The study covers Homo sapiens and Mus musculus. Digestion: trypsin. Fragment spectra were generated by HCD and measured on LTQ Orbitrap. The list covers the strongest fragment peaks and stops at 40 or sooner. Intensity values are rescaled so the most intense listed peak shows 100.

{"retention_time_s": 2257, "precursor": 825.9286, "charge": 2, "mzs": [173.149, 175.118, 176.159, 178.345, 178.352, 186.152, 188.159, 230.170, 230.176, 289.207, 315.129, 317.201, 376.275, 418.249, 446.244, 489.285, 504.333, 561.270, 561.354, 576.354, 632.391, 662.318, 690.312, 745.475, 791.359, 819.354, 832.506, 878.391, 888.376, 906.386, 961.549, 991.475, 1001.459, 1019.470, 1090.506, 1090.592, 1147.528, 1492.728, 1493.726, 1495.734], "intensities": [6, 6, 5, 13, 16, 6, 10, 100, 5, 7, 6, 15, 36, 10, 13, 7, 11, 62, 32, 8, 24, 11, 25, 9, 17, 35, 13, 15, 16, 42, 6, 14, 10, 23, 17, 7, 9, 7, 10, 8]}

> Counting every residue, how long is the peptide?
11 residues.

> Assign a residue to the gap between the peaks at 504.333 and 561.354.
Subtraction gives 57.021, which matches the residue mass of glycine (G) (57.021).

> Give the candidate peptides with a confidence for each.
[TMT6plex]-SEDEESLAGQK[TMT6plex]
Conf.: 0.99
Close rivals: -

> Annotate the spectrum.
230.17	cleaved tag
561.27	b3
906.39	b6
376.28	y1
819.35	b5
561.35	y3
690.31	b4
632.39	y4
1019.47	b7
791.36	a5
1090.51	b8
888.38	b6-18
878.39	a6
317.20	b1
991.48	a7
446.24	b2
832.51	y6
662.32	a4
504.33	y2
1001.46	b7-18
418.25	a2
745.48	y5
1147.53	b9
1090.59	y8
289.21	a1
961.55	y7

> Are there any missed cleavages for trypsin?
None.